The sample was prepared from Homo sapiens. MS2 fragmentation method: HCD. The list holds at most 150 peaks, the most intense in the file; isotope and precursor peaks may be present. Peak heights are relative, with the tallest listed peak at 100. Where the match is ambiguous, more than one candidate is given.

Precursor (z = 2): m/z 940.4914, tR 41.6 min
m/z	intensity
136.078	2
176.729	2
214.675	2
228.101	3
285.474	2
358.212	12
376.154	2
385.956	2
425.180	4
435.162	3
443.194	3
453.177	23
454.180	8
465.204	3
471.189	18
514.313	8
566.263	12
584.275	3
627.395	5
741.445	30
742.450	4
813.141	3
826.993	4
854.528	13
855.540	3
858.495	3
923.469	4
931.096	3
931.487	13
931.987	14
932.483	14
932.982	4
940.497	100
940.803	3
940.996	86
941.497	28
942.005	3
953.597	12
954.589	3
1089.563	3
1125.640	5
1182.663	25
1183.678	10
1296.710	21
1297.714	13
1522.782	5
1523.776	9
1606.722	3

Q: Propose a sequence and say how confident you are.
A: (pyro)-QNSGTLNGGDVINLRPNK
Match confidence: confident, 99%

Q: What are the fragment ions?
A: y3 = 358.21; y4 = 514.31; y5 = 627.40; y6 = 741.45; y7 = 854.53; y8 = 953.60; y10 = 1125.64; y11 = 1182.66; y12 = 1296.71; b5 = 471.19; b6 = 584.28; b15 = 1522.78; b5-H2O = 453.18; b6-H2O = 566.26; a5 = 443.19; p-H2O++ = 931.49; p++ = 940.50; b5-H2O M+1 = 454.18; y6 M+1 = 742.45; p-H2O++ M+1 = 931.99; p-H2O++ M+2 = 932.48; p-H2O++ M+3 = 932.98; p++ M+1 = 941.00; p++ M+2 = 941.50; p++ M+3 = 942.01; y12 M+1 = 1297.71

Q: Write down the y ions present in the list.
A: y3, y4, y5, y6, y7, y8, y10, y11 and y12.

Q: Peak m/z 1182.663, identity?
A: The ion observed at m/z 1182.663 is y11. It represents the last 11 residues (GGDVINLRPNK), charge 1+.

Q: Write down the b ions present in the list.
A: b5, b6 and b15.

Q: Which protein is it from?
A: Ras-related protein Rab-23 (RAB23, Q9ULC3), residues 204 to 221.